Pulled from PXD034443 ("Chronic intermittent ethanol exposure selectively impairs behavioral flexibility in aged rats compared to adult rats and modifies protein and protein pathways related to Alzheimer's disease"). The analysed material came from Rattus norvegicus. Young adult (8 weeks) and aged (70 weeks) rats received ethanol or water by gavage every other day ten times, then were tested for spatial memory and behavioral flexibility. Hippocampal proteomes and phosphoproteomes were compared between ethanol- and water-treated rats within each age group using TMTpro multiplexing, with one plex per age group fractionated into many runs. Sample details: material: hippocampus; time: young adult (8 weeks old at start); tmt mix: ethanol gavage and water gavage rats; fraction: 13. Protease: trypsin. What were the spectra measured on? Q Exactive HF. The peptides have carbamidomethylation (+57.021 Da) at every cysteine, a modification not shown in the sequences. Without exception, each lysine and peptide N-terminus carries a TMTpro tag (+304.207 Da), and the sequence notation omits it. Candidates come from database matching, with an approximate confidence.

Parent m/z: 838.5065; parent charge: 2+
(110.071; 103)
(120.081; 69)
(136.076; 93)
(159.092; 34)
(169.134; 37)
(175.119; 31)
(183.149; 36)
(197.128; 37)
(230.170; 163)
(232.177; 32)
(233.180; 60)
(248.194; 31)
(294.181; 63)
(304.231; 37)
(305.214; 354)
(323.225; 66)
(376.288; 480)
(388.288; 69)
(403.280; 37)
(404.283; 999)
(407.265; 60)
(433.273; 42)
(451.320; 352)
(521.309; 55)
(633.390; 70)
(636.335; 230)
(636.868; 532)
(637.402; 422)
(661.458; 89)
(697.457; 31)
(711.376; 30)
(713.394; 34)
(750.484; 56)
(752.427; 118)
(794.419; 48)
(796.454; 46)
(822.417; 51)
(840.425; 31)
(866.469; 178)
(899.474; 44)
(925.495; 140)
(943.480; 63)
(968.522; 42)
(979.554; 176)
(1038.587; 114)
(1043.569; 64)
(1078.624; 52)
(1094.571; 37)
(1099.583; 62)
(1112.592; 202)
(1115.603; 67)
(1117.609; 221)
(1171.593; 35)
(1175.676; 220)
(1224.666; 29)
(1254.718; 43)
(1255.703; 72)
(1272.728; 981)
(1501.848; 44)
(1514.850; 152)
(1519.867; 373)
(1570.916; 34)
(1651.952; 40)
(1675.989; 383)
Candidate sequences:
1. VPPVLNDWK 99%
Theoretical neutral mass: 1674.9954 Da
Cleavages seen: 8 of 8
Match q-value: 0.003
Measured neutral mass: 1674.998 Da
Residues whose order the peaks leave open: none
Matched peaks:
ion	m/z
y1	451.32
y2	637.40
y3	752.43
y4	866.47
y5	979.55
y6	1078.62
y7	1175.68
y8	1272.73
y8(2+)	636.87
b1	404.28
b4	697.46
y8-18	1254.72
y8-17	1255.70
a1	376.29
int(PV-28)	169.13
int(PV)	197.13
int(PPV)	294.18
int(PPVL)	407.27
int(PPVLN)	521.31
int(PPVLND)	636.34
Imm-W	159.09
intact tag	305.21
Likely interfering peptide: GTGLYELWK, charge 2, m/z 837.99; its peaks: b4 633.39, y3 750.48, b5 796.45, b6 925.50, b7 1038.59, b8 1224.67